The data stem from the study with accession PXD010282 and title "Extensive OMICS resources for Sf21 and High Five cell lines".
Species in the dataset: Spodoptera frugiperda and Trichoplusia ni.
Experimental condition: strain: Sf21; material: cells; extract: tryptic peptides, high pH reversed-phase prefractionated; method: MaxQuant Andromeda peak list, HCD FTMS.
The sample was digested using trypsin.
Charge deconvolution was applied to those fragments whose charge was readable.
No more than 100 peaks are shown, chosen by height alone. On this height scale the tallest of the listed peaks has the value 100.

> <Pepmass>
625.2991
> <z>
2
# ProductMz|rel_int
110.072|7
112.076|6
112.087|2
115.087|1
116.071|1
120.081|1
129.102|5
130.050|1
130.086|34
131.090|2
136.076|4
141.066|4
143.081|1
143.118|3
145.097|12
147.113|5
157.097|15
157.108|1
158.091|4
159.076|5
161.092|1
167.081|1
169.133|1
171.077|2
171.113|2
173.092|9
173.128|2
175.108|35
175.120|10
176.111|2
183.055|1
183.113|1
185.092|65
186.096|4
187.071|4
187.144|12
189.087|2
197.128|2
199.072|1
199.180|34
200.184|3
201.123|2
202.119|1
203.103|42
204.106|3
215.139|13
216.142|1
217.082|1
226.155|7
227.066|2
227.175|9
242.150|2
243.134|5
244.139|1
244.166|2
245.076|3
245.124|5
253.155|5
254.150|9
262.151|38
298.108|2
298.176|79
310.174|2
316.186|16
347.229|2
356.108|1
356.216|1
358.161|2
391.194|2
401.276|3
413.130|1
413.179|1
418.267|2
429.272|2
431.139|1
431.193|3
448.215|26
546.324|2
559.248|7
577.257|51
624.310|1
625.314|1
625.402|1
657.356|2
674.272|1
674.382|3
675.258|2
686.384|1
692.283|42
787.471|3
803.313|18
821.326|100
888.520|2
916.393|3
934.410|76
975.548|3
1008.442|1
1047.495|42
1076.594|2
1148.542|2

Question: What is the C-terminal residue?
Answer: Residue: arginine (R).

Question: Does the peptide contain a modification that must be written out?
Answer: Nope.

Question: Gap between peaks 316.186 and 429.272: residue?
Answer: Measured gap 113.086 versus residue mass 113.084: a match to leucine or isoleucine (L/I).

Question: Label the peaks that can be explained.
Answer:
112.087 → imm R-17
157.108 → y1-18
158.091 → y1-17
159.076 → int. EG-28
175.108 → a2
175.120 → y1
176.111 → a2+i
185.092 → b2-18
186.096 → b2-18+i
187.071 → int. EG
187.144 → int. TL-28
189.087 → int. ES-28
197.128 → int. TL-18
199.072 → int. ES-18
199.180 → int. LI-28
200.184 → int. LI-28+i
203.103 → b2
204.106 → b2+i
215.139 → int. TL
216.142 → int. TL+i
217.082 → int. ES
227.066 → int. ED-18
227.175 → int. LI
243.134 → int. IE
244.139 → y2-18
245.076 → int. ED
245.124 → y2-17
262.151 → y2
298.176 → b3-18
316.186 → b3
356.216 → int. LIE
358.161 → int. IED
391.194 → y3
401.276 → a4
429.272 → b4
431.139 → int. EDEG
448.215 → y4
559.248 → y5-18
577.257 → y5
674.272 → y6-18
675.258 → y6-17
692.283 → y6
803.313 → y7-18
821.326 → y7
916.393 → y8-18
934.410 → y8
1047.495 → y9
1148.542 → y10

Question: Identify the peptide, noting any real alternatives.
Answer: TTLIEDEGESR 99%

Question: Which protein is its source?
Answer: Acetyl-CoA carboxylase isoform X1 (LOC118280471, A0A9R0E1S2, Spodoptera frugiperda), residues 1796 to 1806.

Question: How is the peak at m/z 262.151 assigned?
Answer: m/z 262.151 is assigned as y2, that is, the last 2 residues (SR), charge 1+.

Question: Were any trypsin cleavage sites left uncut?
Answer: No.

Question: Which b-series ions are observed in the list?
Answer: b2, b3 and b4.